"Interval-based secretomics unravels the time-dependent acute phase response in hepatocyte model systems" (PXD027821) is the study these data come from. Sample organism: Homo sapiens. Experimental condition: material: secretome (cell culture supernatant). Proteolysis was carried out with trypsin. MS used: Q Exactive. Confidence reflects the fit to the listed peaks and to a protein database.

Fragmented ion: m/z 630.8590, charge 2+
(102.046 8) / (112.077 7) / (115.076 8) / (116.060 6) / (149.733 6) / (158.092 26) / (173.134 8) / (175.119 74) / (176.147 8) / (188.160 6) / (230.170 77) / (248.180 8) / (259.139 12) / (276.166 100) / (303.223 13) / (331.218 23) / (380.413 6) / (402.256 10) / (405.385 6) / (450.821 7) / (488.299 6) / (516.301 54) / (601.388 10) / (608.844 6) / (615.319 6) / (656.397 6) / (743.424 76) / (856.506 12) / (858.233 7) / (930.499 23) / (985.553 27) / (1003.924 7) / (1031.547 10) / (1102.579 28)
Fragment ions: {"175.119": "y1 +R", "276.166": "y2 +T", "930.499": "y8", "331.218": "b1 +[TMT6plex]-T", "402.256": "b2 +A", "516.301": "b3 +N", "743.424": "b5 +LN", "856.506": "b6 +L", "985.553": "b7 +E", "158.092": "y1-17", "259.139": "y2-17", "303.223": "a1", "488.299": "a3", "230.170": "tag ion"}
Peptide call: [TMT6plex]-TANLNLETR
Certainty: very strong
Mods: a TMT 6/10/11-plex tag on the N-terminus | Error: -0.2 ppm | Explained intensity: 76% | Bonds covered: 7 of 8 | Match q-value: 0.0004 | Precursor neutral mass: 1259.703 Da | Stretches of unproven order: L4-N5